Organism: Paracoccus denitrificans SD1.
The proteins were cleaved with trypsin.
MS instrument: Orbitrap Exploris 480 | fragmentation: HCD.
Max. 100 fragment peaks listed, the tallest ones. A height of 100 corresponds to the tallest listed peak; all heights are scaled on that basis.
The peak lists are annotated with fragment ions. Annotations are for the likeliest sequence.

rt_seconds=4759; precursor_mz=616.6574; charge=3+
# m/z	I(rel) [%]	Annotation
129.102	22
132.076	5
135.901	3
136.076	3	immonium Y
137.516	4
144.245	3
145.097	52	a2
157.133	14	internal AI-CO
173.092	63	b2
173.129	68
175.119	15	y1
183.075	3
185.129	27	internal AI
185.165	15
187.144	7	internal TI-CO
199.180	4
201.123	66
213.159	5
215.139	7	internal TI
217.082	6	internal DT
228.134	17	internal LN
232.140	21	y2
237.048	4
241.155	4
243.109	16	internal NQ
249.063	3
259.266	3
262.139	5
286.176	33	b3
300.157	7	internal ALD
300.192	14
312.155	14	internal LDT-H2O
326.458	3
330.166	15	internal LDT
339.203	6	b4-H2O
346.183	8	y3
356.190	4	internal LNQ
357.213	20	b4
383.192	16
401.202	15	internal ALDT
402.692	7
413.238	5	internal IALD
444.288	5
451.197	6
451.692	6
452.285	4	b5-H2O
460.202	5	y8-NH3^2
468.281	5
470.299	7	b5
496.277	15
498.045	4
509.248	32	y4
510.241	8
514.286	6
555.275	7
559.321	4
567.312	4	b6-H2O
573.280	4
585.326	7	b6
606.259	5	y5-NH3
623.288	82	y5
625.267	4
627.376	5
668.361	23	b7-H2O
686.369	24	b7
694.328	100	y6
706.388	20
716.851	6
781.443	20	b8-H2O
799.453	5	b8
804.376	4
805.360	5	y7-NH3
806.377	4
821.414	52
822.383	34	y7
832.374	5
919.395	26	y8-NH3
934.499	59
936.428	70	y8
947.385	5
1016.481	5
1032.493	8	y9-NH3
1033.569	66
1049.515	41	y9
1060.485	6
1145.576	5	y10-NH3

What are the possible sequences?
TAIALDTILNQANYNGR
Conf.: confident, 99%
Likely interfering peptide: TVVIDFDVGLR (2+, m/z 617.34): b2 201.123, b3 300.192, y5 559.321, y6 706.388, y7 821.414, y8 934.499, y9 1033.569